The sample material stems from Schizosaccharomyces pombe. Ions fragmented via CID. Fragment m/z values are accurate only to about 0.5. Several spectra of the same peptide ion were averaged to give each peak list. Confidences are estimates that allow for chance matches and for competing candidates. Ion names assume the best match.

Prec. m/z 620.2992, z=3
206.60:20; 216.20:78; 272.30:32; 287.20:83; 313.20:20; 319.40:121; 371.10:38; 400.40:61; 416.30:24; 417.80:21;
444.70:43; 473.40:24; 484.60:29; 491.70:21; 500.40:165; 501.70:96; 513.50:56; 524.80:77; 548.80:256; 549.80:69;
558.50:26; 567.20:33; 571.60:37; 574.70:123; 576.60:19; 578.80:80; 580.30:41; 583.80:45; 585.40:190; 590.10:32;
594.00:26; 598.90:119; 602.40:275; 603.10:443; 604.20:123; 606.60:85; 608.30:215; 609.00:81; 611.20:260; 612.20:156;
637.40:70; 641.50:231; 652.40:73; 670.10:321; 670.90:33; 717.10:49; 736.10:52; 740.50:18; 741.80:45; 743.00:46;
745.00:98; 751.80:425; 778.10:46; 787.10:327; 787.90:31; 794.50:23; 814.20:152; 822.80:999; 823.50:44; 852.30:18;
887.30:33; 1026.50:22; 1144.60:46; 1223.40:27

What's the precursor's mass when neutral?
1857.876 Da, found by subtracting 1.00728 from the m/z and multiplying the difference by 3.

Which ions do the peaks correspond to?
y2 +PR (272.30), y4 +EV (500.40), y5 +H (637.40), y5^2 (319.40), y10 (1144.60), y11^2 +H (641.50), y12^2 +G (670.10), y13^2 +Y (751.80), y13^3 (501.70), y14^2 +A (787.10), y15^2 +A (822.80), y15^3 (548.80), b2 +SQ (216.20), b3 +A (287.20), b14^2 (745.00), b15^2 +V (794.50), b12-H2O^2 (603.10)

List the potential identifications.
SQAAYGHGSVTYHEVPR, probability 99%

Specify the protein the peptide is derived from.
Anillin-related medial ring protein mid1 (mid1, P78953), residues 395 to 411.